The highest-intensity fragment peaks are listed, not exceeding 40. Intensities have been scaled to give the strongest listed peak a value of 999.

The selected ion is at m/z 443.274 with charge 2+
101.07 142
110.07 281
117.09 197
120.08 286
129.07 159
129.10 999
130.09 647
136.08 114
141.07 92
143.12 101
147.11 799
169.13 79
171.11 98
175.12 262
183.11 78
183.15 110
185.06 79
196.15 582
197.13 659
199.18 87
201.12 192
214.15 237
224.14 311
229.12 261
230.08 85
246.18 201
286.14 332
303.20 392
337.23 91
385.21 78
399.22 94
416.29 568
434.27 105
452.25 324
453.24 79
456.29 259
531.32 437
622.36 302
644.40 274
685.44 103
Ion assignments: 147.11 is y1 +K, 434.27 is y4 +SIS, 531.32 is y5 +P, 644.40 is y6 +I, 129.10 is y1-H2O, 130.09 is y1-NH3, 224.14 is b2-H2O, 337.23 is b3-H2O, 101.07 is a1, 214.15 is a2, 385.21 is int PSIS
Match: QLIPSISK
Estimated confidence: confident, 98%
Chemical formula: C40H72N10O12
Calculated mass: 884.5331 Da
Share of listed intensity explained: 39%
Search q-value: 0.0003
From protein: Uncharacterized protein (NCU10002, Q7S0N8)
Protein positions: 923-930
Taxon: Neurospora crassa
Residues the ladder does not order: Q1-L2, S5-S7

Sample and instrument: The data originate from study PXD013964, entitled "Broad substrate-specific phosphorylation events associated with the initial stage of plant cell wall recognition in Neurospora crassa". Sample from Neurospora crassa. Digestion: trypsin. Measured on Q Exactive.